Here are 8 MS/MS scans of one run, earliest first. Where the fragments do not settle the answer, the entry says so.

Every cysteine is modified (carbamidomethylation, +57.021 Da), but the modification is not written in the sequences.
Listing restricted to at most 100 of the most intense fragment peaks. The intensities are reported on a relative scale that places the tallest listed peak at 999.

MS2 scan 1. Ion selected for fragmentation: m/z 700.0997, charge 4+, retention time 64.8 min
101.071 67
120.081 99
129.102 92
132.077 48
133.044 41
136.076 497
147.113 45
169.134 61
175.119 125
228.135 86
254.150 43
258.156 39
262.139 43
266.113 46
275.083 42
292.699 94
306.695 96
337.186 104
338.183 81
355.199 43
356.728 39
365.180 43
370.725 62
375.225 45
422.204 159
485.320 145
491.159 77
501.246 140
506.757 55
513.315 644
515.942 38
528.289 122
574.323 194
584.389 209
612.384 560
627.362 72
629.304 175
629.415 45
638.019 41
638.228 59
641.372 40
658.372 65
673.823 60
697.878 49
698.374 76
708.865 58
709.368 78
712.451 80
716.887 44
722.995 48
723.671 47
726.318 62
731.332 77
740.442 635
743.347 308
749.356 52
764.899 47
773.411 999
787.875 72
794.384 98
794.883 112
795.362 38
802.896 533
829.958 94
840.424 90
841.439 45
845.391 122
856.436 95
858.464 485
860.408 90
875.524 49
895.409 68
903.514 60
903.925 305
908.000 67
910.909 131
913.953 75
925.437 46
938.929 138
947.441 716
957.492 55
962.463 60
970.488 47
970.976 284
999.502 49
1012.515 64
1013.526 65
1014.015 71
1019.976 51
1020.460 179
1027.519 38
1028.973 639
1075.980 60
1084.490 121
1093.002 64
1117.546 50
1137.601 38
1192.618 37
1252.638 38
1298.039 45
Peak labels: y1 175.119; y2 338.183; y3 501.246; y4 629.304; y5 743.347; y6 856.436; y8 1117.546; y12++ 802.896; y13++ 860.408; y14++ 903.925; y15++ 947.441; y16++ 1028.973; y17++ 1093.002; b2 258.156; b5 513.315; b6 612.384; b6++ 306.695; b7 740.442; b7++ 370.725; b8 903.514; b15++ 840.424; b16++ 913.953; b17++ 970.976; b18++ 1027.519; y5-NH3 726.318; y12-NH3++ 794.384; y14-NH3++ 895.409; y15-NH3++ 938.929; y16-H2O++ 1019.976; y16-NH3++ 1020.460; y17-NH3++ 1084.490; b17-NH3++ 962.463; a5 485.320; a6 584.389; a7 712.451; int(VQ) 228.135; Imm-Q 101.071; Imm-F 120.081; Imm-Y 136.076; y12-NH3++ isotope 794.883
Ranking:
1. TRVGVVQYSSDTRTEFNLNQYYR selected as M+1 - firm
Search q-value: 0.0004
Precursor neutral mass: 2796.370 Da (M+1 peak)
Order taken from the database: T1-R2, V3-V5, T12-E15

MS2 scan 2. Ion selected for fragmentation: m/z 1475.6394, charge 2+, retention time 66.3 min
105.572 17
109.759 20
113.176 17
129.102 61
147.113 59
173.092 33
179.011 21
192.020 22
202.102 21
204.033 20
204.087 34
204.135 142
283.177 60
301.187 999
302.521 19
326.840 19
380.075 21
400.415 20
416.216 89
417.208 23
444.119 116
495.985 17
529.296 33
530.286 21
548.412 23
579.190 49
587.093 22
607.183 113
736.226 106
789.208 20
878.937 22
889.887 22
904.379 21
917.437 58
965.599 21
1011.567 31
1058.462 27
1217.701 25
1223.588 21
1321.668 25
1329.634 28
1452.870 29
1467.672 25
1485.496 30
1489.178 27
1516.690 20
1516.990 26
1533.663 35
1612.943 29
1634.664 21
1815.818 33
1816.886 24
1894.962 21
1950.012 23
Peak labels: y1 147.113; y2 204.135; y3 301.187; y4 416.216; y5 529.296; y8 917.437; b4 444.119; b5 607.183; b6 736.226; y1-H2O 129.102; y3-H2O 283.177; a5 579.190
Ranking:
1. CN(-17.03)EGYEVAPDGRTCVDINECVLDPGK - speculative
Precursor neutral mass: 2949.264 Da

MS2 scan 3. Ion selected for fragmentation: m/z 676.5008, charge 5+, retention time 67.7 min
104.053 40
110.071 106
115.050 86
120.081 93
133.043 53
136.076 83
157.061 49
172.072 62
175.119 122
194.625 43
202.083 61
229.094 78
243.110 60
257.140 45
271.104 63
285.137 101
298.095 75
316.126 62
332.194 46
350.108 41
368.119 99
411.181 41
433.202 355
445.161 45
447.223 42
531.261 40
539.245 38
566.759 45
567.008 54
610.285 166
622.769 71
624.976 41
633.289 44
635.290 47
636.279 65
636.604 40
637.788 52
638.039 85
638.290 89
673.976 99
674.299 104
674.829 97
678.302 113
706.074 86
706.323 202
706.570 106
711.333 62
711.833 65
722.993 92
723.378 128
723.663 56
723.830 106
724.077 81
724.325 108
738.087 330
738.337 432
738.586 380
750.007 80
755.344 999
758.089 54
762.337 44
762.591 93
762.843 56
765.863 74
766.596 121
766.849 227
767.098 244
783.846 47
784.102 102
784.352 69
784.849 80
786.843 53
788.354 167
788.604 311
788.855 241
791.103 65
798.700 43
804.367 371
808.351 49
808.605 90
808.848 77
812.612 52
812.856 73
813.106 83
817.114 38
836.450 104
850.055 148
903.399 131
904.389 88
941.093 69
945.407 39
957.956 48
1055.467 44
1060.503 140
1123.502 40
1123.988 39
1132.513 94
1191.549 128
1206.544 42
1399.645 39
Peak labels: y1 175.119; y3++ 194.625; y7++ 433.202; y10++ 622.769; y15+++ 636.279; y17+++ 722.993; y18++ 1132.513; y18+++ 755.344; y19+++ 804.367; y20+++ 850.055; y21+++ 903.399; y22+++ 941.093; b2 115.050; b3 229.094; b4 316.126; b18+++ 673.976; y18-H2O++ 1123.502; int(NGA) 243.110; int(LCH) 411.181; Imm-H 110.071; Imm-F 120.081; Imm-C(cam) 133.043; Imm-Y 136.076
Ranking:
1. GGNSNGALCHFPFLYNNRN(+0.98)YTDCTSEGRR - tentative
2. GGNSNGALCHFPFLYNN(+0.98)RNYTDCTSEGRR - speculative
3. GGNSNGALCHFPFLYN(+0.98)NRNYTDCTSEGRR - speculative
4. GGNSN(+0.98)GALCHFPFLYNNRNYTDCTSEGRR - speculative
Precursor neutral mass: 3377.468 Da

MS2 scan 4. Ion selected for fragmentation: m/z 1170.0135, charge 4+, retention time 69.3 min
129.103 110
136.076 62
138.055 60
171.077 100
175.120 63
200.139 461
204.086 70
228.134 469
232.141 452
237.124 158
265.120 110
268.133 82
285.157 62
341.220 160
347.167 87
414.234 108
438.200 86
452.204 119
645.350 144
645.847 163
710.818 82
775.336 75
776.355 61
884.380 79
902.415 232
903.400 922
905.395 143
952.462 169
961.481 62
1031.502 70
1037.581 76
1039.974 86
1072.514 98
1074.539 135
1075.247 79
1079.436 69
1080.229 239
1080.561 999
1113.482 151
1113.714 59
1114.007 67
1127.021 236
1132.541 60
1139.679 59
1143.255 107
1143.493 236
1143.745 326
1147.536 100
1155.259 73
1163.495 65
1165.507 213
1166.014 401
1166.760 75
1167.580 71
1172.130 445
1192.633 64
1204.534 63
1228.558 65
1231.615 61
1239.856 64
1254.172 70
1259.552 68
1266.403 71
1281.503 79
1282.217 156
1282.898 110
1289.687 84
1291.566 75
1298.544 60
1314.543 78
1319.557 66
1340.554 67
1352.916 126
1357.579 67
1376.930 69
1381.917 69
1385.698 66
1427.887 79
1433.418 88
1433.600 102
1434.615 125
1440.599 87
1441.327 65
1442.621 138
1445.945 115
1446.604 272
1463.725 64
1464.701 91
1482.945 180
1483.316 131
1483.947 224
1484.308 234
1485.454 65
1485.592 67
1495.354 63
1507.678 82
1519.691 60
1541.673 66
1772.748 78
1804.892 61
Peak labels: y1 175.120; y2 232.141; y3 347.167; y8 903.400; y8++ 452.204; y9 1031.502; y10 1132.541; y12++ 710.818; y13++ 775.336; y37+++ 1445.945; b2 228.134; b3 341.220; b19++ 1127.021; b25++ 1442.621; b30++ 1772.748; a2 200.139; prec-NH3++++ 1165.507; Imm-Y 136.076
Ranking:
1. NLIGTYMCICGPGYQRRPDGEGCIDENECQTKPGICEN(+0.98)GR selected as M+1 - good
Precursor neutral mass: 4676.025 Da (M+1 peak)
Order taken from the database: N1-L2, G4-D19, G20-D25, E26-N27, C29-Q30, P33-E37

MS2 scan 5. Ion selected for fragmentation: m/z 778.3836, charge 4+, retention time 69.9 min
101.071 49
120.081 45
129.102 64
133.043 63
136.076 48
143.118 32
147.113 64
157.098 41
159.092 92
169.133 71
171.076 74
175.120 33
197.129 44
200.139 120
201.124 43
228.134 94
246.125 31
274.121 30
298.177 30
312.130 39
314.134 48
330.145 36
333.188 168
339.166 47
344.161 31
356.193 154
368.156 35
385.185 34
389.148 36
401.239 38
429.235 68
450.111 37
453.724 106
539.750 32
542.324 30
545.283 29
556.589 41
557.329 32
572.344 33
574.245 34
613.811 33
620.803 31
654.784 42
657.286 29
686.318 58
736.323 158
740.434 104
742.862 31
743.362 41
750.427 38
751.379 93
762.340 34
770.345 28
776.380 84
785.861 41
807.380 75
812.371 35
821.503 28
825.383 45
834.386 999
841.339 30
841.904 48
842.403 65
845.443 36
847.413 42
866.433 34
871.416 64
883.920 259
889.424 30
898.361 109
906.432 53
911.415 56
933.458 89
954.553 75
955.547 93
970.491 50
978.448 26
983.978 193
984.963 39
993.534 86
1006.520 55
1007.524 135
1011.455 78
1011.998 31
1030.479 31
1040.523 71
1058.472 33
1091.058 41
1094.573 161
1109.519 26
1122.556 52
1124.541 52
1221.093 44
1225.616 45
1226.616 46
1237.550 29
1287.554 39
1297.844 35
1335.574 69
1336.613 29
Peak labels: y1 175.120; y3 333.188; y9 906.432; y9++ 453.724; y11++ 539.750; y13++ 654.784; y14++ 736.323; y15++ 785.861; y16++ 834.386; y16+++ 556.589; y17++ 883.920; y18++ 933.458; y19++ 983.978; y20++ 1040.523; y21++ 1091.058; y23++ 1221.093; b2 228.134; b3 356.193; b9 1030.479; y9-NH3 889.424; y16-H2O++ 825.383; b3-NH3 339.166; b8-H2O 911.415; b11-H2O 1226.616; a2 200.139; int(VP-CO) 169.133; int(VP) 197.129; int(TV) 201.124; int(PDT) 314.134; Imm-Q 101.071; Imm-Y 136.076
Ranking:
1. NLQPDTPYTITVVPVYTEGDGGRTSDTGR selected as M+1 - firm
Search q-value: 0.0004
Precursor neutral mass: 3109.505 Da (M+1 peak)
Order taken from the database: N1-L2, P4-T6, P7-Y8, T17-E18, G19-D20, G21-D26, T27-G28

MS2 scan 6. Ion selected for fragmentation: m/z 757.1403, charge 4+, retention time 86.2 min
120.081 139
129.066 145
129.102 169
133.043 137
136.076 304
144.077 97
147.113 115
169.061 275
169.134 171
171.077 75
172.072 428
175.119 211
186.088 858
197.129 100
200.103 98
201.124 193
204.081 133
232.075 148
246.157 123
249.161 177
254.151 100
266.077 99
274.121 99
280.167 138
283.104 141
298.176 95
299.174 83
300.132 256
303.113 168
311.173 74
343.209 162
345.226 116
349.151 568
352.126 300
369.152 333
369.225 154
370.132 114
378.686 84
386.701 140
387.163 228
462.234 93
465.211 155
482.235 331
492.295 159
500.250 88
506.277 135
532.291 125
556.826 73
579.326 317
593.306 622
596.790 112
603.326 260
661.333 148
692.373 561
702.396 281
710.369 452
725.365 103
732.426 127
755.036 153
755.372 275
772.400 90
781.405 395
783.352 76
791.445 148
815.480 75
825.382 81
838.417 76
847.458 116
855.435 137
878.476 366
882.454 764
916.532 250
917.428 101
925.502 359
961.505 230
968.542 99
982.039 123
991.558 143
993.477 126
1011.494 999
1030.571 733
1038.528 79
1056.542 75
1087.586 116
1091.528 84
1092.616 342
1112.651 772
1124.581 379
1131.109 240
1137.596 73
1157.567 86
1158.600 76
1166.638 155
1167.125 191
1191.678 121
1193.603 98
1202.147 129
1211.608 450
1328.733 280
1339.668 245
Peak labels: y1 175.119; y2 246.157; y3 343.209; y4 506.277; y5 593.306; y6 692.373; y7 791.445; y8 878.476; y9 991.558; y10 1092.616; y11 1191.678; y12 1328.733; y15++ 847.458; y17++ 925.502; y18++ 982.039; y19++ 1030.571; y20++ 1087.586; y21++ 1131.109; y22++ 1166.638; y23++ 1202.147; b2 186.088; b3 349.151; b4 462.234; b2-NH3 169.061; int(CAA) 303.113; Imm-C(cam) 133.043; Imm-Y 136.076
Ranking:
1. GQYLCAASNPLGVDHLHVTLSVVSYPAR selected as M+1 - firm
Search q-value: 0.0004
Precursor neutral mass: 3024.532 Da (M+1 peak)
Order taken from the database: G1-Q2, G12-V13, D14-L16

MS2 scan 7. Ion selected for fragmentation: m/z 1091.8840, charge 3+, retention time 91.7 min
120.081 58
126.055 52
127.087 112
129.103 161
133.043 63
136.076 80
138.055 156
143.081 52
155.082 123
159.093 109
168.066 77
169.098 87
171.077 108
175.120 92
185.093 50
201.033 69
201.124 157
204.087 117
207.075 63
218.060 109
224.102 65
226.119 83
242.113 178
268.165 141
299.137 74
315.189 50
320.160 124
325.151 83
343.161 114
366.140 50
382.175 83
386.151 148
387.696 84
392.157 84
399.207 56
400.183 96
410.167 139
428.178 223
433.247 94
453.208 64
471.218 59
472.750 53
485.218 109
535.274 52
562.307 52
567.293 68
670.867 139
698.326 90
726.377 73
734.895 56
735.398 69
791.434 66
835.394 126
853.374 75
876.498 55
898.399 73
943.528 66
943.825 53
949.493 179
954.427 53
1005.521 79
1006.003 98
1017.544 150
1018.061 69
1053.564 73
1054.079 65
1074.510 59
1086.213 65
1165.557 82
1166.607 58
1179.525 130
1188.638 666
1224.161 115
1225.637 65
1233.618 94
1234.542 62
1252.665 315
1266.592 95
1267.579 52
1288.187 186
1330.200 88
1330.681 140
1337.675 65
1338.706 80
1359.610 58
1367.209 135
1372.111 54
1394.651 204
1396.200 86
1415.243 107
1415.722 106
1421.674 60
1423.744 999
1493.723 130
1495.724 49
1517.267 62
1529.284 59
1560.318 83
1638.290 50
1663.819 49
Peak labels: y1 175.120; y7++ 387.696; y9++ 472.750; y13++ 670.867; y15++ 734.895; y16++ 791.434; y18++ 876.498; y21++ 1017.544; y25++ 1188.638; y26++ 1224.161; y27++ 1252.665; y28++ 1288.187; y29++ 1338.706; y30++ 1367.209; y31++ 1423.744; y34++ 1560.318; b2 155.082; b3 242.113; b4 299.137; b5 428.178; b11 898.399; y15-NH3++ 726.377; y29-NH3++ 1330.200; y31-NH3++ 1415.243; b3-H2O 224.102; b5-H2O 410.167; a2 127.087; a5 400.183; prec-NH3+++ 1086.213; int(P(+15.99)G-CO) 143.081; int(P(+15.99)G) 171.077; int(PS) 185.093; int(PQ) 226.119; int(P(+15.99)GTA) 343.161; int(P(+15.99)GTAGA) 471.218; y15++ isotope 735.398
Ranking:
1. GPSGEP(+15.99)GTAGAP(+15.99)GTAGPQGLLGAP(+15.99)GILGLP(+15.99)GSRGER - fair
Precursor neutral mass: 3272.630 Da

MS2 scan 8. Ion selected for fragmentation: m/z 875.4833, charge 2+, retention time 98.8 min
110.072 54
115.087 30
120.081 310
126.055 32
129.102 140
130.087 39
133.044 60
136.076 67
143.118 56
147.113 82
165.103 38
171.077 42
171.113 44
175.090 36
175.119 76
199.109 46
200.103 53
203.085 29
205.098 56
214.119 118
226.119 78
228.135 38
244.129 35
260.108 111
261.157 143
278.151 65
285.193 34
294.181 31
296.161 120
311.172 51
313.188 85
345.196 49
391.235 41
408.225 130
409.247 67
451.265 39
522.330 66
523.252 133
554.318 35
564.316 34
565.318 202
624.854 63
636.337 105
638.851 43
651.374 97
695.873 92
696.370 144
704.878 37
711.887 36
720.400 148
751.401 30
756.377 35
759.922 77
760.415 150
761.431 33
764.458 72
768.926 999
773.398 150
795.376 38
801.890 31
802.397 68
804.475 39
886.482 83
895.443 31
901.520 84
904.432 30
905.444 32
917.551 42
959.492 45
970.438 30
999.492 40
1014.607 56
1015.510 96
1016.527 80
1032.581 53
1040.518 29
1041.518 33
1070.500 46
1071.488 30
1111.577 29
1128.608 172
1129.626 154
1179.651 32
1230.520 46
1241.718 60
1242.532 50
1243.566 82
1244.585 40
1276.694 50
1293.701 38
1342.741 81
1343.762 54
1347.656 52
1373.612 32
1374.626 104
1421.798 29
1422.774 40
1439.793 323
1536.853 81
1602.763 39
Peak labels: y1 147.113; y2 261.157; y4 523.252; y5 636.337; y6 773.398; y7 886.482; y9 1128.608; y12 1439.793; y12++ 720.400; y13 1536.853; y13++ 768.926; b2 214.119; b3 311.172; b4 408.225; b12 1342.741; y1-H2O 129.102; y1-NH3 130.087; y2-NH3 244.129; y9-NH3 1111.577; y12-NH3 1422.774; y12-NH3++ 711.887; y13-H2O++ 759.922; y13-NH3++ 760.415; int(PT-CO) 171.113; int(PT) 199.109; int(PPT-H2O) 278.151; int(PPT) 296.161; int(LPPT) 409.247; int(PPTLL) 522.330; int(PTLLE) 554.318; int(PPTLLE) 651.374; Imm-H 110.072; Imm-F 120.081
Ranking:
1. (+43.01)-GLPPTLLELHLDFNK - good
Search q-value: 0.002
Precursor neutral mass: 1748.952 Da
Order taken from the database: G1-L2, T5-L6, L7-E8

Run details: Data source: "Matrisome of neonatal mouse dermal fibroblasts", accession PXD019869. The material is from Mus musculus. Conditions of this sample: material: extracellular matrix deposited by neonatal dermal fibroblasts; genotype: wild type; extract: decellularized matrix, urea solubilized, deglycosylated, Lys-C/trypsin digest. The proteins underwent trypsin digestion. The mass spectrometer used for acquisition was LTQ Orbitrap Velos.